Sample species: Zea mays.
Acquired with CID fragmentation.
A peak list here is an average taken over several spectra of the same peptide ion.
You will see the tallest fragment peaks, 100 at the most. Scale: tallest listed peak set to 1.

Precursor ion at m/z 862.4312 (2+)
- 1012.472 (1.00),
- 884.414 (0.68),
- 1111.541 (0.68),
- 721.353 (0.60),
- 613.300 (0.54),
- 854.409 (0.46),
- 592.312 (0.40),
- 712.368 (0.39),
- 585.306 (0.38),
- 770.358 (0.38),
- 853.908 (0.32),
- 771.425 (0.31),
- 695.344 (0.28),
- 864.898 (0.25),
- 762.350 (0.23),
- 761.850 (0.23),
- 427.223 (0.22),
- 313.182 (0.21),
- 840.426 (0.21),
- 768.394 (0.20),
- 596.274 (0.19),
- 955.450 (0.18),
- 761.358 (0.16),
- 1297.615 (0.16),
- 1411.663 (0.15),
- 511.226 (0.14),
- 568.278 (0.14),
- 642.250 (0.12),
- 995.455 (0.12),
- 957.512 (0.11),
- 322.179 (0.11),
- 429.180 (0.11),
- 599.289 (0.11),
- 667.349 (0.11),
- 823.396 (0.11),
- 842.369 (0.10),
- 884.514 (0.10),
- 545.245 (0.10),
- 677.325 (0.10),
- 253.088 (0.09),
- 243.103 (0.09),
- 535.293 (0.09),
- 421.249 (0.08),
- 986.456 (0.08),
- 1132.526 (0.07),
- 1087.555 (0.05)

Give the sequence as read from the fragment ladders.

For precursor m/z 862.4312 and charge 2+: neutral mass 1722.848 Da.

The y series goes from the C-terminus, and its starting value is water plus a proton (19.018):
y2 322.179: +303.161 = a gap (could be F + R, in either order)
y3 421.249: +99.070 = V
y4 535.293: +114.044 = N
y5 592.312: +57.019 = G
y6 721.353: +129.041 = E
y7 884.414: +163.061 = Y
y8 1012.472: +128.058 = Q
y9 1111.541: +99.069 = V
y10 1297.615: +186.074 = W
y11 1411.663: +114.048 = N
MH+ minus the last y ion: 312.19 = possibly R + R

b series, read from the N-terminus, starting from a proton (1.007):
b? 313.182: +312.175 = a gap (residues unknown)
b? 427.223: +114.041 = N
b? 613.300: +186.077 = W
b? 712.368: +99.068 = V
b? 840.426: +128.058 = Q
b? 1132.526: +292.100 = a gap (could be E + Y, in either order)

That gives [312.175]NWVQYEGNV[303.161]; these steps do not settle the rest.

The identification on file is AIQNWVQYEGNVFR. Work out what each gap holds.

312.175: AIQ, 312.180 by calculation
303.161: FR, 303.170 by calculation
Calculated mass 1722.848 Da; observed 1722.848 Da.

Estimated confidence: 99%
Ion assignments:
* 243.10 = internal QN
* 313.18 = b3
* 322.18 = y2
* 421.25 = y3
* 427.22 = b4
* 429.18 = internal QNW
* 535.29 = y4
* 585.31 = a5
* 592.31 = y5
* 596.27 = b5-NH3
* 613.30 = b5
* 695.34 = b6-NH3
* 712.37 = b6
* 721.35 = y6
* 761.36 = y12-H2O 2+
* 761.85 = y12-NH3 2+
* 762.35 = y12-NH3 2+ isotope
* 770.36 = y12 2+
* 823.40 = b7-NH3
* 840.43 = b7
* 853.91 = prec-NH3 2+
* 854.41 = prec-NH3 2+ isotope
* 884.41 = y7
* 986.46 = b8-NH3
* 1012.47 = y8
* 1111.54 = y9
* 1132.53 = b9
* 1297.62 = y10
* 1411.66 = y11